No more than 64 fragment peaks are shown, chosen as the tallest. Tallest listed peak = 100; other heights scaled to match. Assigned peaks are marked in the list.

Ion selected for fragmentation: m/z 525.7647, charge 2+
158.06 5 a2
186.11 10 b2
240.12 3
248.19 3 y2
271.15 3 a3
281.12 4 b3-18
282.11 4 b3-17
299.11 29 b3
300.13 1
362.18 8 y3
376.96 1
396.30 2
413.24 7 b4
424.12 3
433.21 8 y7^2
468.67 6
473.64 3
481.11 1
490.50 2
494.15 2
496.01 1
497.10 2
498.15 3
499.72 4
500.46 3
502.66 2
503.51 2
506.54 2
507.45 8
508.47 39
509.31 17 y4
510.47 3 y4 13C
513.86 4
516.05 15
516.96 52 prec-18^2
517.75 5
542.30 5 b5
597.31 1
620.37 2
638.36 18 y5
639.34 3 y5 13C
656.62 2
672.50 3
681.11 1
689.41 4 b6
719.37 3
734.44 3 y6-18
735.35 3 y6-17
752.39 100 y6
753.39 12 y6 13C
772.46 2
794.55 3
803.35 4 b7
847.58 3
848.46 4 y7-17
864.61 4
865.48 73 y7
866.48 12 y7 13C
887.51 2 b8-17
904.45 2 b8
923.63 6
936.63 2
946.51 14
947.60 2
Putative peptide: NALNEFNTK
Reliability: 99%
Modifications: none | Chemical formula: C45H71N13O16 | Calculated monoisotopic mass: 1049.5142 Da | Precursor error: +0.6 ppm | Intensity explained: 71% | Bond coverage: 7 of 8 | Protein: ATPase family associated with various cellular activities (AAA) (SAMN02745229_02785, A0A1M5ZXI2) | Position in protein: 81-89 | Organism: Butyrivibrio fibrisolvens | Measured neutral mass: 1049.515 Da | Stretches of unproven order: N1-A2

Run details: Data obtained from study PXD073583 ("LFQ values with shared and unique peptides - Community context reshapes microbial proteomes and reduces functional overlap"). Protease used: trypsin. Fragmented using CID. The fragment scans are low resolution (about ±0.5 m/z).